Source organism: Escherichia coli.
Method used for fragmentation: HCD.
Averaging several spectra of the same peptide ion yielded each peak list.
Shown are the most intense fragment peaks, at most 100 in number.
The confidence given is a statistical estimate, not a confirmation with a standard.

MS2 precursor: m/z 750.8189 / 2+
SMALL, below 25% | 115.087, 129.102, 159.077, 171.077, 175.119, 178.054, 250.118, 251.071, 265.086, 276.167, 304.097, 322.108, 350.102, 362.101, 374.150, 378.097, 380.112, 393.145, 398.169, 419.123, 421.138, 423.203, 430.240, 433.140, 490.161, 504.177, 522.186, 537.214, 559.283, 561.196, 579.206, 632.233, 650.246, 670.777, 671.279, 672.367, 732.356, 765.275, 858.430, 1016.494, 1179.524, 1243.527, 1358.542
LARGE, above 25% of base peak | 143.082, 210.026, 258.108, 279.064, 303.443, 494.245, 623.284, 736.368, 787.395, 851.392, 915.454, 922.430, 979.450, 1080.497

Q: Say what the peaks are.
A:
m/z 175.119: y1 +R
m/z 276.167: y2 +T
m/z 423.203: y3 +M(+15.99)
m/z 494.245: y4 +A
m/z 623.284: y5 +E
m/z 736.368: y6 +I
m/z 851.392: y7 +D
m/z 922.430: y8 +A
m/z 979.450: y9 +G
m/z 1080.497: y10 +T
m/z 1243.527: y11 +M(+31.99)
m/z 1358.542: y12 +D
m/z 143.082: b2 +AA
m/z 258.108: b3 +D
m/z 421.138: b4 +M(+31.99)
m/z 522.186: b5 +T
m/z 579.206: b6 +G
m/z 650.246: b7 +A
m/z 765.275: b8 +D
m/z 430.240: y4-CH4SO
m/z 559.283: y5-CH4SO
m/z 672.367: y6-CH4SO
m/z 787.395: y7-CH4SO
m/z 858.430: y8-CH4SO
m/z 915.454: y9-CH4SO
m/z 1016.494: y10-CH4SO
m/z 1179.524: y11-CH4SO
m/z 670.777: y12-H2O++
m/z 504.177: b5-H2O
m/z 561.196: b6-H2O
m/z 632.233: b7-H2O
m/z 115.087: a2
m/z 393.145: a4
m/z 159.077: internal TG
m/z 251.071: internal DM(+31.99)-CO
m/z 265.086: internal M(+31.99)T
m/z 279.064: internal DM(+31.99)
m/z 304.097: internal M(+31.99)TG-H2O
m/z 322.108: internal M(+31.99)TG
m/z 350.102: internal ADM(+31.99)
m/z 362.101: internal DM(+31.99)T-H2O
m/z 380.112: internal DM(+31.99)T
m/z 671.279: y12-H2O++ M+1

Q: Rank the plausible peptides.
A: AADM(+31.99)TGADIEAM(+15.99)TR (0.99)

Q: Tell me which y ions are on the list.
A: y1, y2, y3, y4, y5, y6, y7, y8, y9, y10, y11 and y12.

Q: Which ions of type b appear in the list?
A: b2, b3, b4, b5, b6, b7 and b8.